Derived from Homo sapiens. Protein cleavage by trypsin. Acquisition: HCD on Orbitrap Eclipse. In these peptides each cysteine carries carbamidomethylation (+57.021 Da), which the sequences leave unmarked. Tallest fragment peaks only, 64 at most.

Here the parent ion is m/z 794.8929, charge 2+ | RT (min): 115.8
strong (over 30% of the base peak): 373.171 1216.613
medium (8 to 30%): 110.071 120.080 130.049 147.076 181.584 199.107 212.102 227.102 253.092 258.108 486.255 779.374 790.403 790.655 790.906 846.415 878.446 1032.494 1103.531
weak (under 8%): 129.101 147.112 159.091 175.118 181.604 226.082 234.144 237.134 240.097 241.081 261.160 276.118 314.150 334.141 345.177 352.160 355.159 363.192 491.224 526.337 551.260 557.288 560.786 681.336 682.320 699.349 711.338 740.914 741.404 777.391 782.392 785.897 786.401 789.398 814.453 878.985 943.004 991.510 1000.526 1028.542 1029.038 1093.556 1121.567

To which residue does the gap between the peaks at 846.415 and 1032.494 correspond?
For a gap of 186.079, the match is tryptophan (W), with residue mass 186.079.

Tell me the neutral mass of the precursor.
Subtract 1.00728 from the m/z and multiply the result by 2: 1587.771 Da.

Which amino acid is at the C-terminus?
It is glutamine (Q).

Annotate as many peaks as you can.
  373.171 y3+
  1216.613 b10+
  227.102 internal PE
  110.071 imm H
  120.080 imm F
  199.107 internal PE-CO
  1103.531 b9+
  147.076 y1+
  258.108 y2-H2O+
  486.255 y4+
  130.049 y1-NH3+
  253.092 internal HD
  1032.494 b8+
  846.415 b7+
  355.159 y3-H2O+
  699.349 b6+
  276.118 y2+
  261.160 b2+
  352.160 internal VHD
  159.091 imm W
  237.134 internal VH
  557.288 y5+
  681.336 b6-H2O+

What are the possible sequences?
FLVHDSFWALPEQ
Assignment confidence: very strong, 99%

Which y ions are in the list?
y1, y2, y3, y4 and y5.